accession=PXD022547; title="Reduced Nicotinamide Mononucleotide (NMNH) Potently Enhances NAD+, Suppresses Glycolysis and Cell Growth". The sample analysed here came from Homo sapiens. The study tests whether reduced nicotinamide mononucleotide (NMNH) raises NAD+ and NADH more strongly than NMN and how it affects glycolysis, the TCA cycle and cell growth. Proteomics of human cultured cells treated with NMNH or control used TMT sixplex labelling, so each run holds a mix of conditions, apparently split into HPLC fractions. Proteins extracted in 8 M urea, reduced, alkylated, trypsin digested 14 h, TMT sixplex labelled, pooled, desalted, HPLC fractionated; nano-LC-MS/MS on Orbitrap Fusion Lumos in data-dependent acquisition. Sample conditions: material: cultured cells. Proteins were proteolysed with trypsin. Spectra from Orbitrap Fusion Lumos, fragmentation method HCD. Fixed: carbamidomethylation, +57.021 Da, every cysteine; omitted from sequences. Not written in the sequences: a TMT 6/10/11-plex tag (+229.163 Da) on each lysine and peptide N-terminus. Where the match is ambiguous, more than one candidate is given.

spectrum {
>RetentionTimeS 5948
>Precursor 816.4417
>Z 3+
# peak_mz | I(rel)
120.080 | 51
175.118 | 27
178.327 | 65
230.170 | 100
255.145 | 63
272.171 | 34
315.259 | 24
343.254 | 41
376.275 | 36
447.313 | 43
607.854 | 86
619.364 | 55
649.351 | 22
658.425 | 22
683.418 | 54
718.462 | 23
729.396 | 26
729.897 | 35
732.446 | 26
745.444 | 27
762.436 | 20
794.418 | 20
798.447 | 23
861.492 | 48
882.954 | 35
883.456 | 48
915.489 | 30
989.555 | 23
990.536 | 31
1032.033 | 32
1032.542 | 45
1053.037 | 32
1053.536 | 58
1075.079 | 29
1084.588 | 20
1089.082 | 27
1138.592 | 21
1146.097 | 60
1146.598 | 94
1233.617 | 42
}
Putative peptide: LFELEEQDLFRDIQGLPR
Reliability: 0.99
Modifications: only the fixed ones; Elemental formula: C108[13C]4H176N27[15N]O33; Error: -1.1 ppm; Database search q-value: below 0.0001; Protein: EH domain-containing protein 2 (EHD2, Q9NZN4); Position in protein: 270-287; Protein's organism: Homo sapiens; Observed mass: 2446.303 Da; Residues the ladder does not order: F2-E3, Q7-D8, L9-R11, I13-G15
Fragment annotation: 175.118 = y1 +R | 272.171 = y2 +P | 683.418 = y6 | 798.447 = y7 +D | 607.854 = y10++ +LFR | 729.396 = y12++ +QD | 1053.037 = y17++ | 343.254 = b1 +L | 619.364 = b3 +FE | 732.446 = b4 +L | 861.492 = b5 +E | 990.536 = b6 +E | 1233.617 = b8 +QD | 882.954 = b12++ | 1032.033 = b15++ +IQG | 255.145 = y2-NH3 | 1084.588 = y9-NH3 | 315.259 = a1 | 120.080 = imm F | 230.170 = intact tag | 729.897 = y12++ 13C | 883.456 = b12++ 13C | 1032.542 = b15++ 13C | 1053.536 = y17++ 13C